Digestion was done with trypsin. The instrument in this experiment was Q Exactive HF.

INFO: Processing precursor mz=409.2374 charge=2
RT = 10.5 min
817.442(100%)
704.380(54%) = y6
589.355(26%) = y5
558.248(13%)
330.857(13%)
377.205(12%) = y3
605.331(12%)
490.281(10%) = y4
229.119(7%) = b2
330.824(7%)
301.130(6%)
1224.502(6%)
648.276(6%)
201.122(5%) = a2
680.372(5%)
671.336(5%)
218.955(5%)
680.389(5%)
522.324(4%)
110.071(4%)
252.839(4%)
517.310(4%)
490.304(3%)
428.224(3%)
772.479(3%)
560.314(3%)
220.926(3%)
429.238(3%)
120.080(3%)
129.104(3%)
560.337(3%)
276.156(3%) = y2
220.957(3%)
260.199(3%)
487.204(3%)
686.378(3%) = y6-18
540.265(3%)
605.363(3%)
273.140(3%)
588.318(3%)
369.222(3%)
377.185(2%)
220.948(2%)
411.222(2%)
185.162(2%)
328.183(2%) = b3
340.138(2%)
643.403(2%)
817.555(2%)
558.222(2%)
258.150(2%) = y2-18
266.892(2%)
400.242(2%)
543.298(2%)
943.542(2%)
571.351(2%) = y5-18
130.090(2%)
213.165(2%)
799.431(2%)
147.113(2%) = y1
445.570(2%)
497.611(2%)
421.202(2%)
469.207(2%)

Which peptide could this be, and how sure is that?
{"IDVITEK": "99%"}